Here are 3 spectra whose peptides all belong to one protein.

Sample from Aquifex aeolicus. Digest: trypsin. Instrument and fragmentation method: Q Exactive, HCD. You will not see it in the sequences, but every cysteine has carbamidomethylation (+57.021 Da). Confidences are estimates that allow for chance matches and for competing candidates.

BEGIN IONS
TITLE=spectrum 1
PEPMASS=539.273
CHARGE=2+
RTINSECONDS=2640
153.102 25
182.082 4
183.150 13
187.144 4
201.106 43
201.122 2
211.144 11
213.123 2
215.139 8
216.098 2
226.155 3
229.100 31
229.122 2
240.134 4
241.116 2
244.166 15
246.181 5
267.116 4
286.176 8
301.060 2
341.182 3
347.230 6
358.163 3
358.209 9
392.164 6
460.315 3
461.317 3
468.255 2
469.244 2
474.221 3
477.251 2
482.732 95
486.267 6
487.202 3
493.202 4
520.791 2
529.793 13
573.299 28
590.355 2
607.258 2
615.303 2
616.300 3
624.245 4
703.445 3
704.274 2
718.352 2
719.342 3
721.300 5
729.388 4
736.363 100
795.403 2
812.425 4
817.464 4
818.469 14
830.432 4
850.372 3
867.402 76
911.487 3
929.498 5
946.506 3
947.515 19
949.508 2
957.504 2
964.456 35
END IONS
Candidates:
1. IPMYSQNPK (confident)
Peak assignments:
183.150,a(2)
201.106,int PM-CO
211.144,b(2)
216.098,int SQ
226.155,y(2)-H2O
229.100,int PM
244.166,y(2)
341.182,y(3)-NH3
358.209,y(3)
392.164,int PMY
468.255,y(4)-H2O
469.244,y(4)-NH3
474.221,y(8)-NH3++
482.732,y(8)++
486.267,y(4)
493.202,int YSQN
573.299,y(5)
607.258,int PMYSQ
718.352,y(6)-H2O
719.342,y(6)-NH3
721.300,int PMYSQN
736.363,y(6)
850.372,y(7)-NH3
867.402,y(7)
964.456,y(8)
Likely also present: KEDIEITVK [z=2] - y(2) 246.181, y(3) 347.230, y(4) 460.315, b(5) 615.303, y(7) 817.464, y(8) 946.506

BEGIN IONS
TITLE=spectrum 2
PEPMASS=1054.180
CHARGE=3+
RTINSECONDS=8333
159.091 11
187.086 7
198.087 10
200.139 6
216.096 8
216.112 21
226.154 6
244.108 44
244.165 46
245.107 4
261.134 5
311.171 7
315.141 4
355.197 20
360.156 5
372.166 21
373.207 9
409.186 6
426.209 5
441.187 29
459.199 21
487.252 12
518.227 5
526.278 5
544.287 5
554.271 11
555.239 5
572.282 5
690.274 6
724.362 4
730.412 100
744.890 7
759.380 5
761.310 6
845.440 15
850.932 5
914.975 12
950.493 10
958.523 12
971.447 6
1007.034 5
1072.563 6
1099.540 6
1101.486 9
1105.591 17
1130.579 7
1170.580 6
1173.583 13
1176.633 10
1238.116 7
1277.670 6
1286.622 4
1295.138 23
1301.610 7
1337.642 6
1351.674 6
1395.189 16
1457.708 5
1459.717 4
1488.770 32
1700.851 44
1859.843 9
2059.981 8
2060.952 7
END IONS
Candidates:
1. GWQSINESDMLAKPDPNTAFIDPFIEPK (confident)
Peak assignments:
159.091,imm. W
198.087,int QS-H2O
200.139,int AK
216.096,int QS
216.112,a(2)
226.154,y(2)-H2O
244.108,b(2)
244.165,y(2)
355.197,y(3)-H2O
360.156,int DML
372.166,b(3)
373.207,y(3)
441.187,b(4)-H2O
459.199,b(4)
487.252,int PFIE
544.287,a(5)
554.271,b(5)-H2O
572.282,b(5)
730.412,y(6)
744.890,y(13)++
845.440,y(7)
850.932,y(15)++
914.975,y(16)++
950.493,y(17)++
958.523,y(8)
1007.034,y(18)++
1072.563,y(19)++
1105.591,y(9)
1173.583,y(21)++
1176.633,y(10)
1238.116,y(22)++
1277.670,y(11)
1286.622,y(23)-NH3++
1295.138,y(23)++
1351.674,y(24)++
1395.189,y(25)++
1488.770,y(13)
1700.851,y(15)

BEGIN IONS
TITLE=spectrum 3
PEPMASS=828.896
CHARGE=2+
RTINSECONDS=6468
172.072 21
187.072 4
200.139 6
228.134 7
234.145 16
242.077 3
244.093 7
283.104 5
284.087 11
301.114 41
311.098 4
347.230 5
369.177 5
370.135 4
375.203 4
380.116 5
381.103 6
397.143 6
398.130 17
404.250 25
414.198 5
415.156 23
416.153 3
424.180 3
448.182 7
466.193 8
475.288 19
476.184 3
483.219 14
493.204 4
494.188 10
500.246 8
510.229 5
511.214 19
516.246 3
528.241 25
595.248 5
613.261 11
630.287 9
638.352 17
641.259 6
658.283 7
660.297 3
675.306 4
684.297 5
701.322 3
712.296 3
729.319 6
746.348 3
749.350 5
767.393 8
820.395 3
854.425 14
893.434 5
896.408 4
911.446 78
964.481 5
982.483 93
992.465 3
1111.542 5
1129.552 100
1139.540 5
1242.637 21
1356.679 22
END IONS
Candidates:
1. NGENLFAGSEYAGLSK (confident)
Peak assignments:
172.072,b(2)
187.072,int GE
200.139,int NL-CO
228.134,int NL
234.145,y(2)
244.093,int EN
283.104,b(3)-H2O
284.087,b(3)-NH3
301.114,b(3)
347.230,y(3)
375.203,int NLF
397.143,b(4)-H2O
398.130,b(4)-NH3
404.250,y(4)
414.198,int GENL
415.156,b(4)
475.288,y(5)
500.246,a(5)
510.229,b(5)-H2O
511.214,b(5)-NH3
528.241,b(5)
638.352,y(6)
658.283,b(6)-NH3
675.306,b(6)
729.319,b(7)-NH3
746.348,b(7)
767.393,y(7)
854.425,y(8)
893.434,y(9)-H2O
911.446,y(9)
964.481,y(10)-H2O
982.483,y(10)
1111.542,y(11)-H2O
1129.552,y(11)
1242.637,y(12)
1356.679,y(13)

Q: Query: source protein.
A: Glutamine synthetase (glnA, O66514).

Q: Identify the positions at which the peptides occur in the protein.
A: GWQSINESDMLAKPDPNTAFIDPFIEPK (60-87), NGENLFAGSEYAGLSK (277-292), IPMYSQNPK (345-353).

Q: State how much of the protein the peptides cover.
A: 53 of its 469 residues (11%).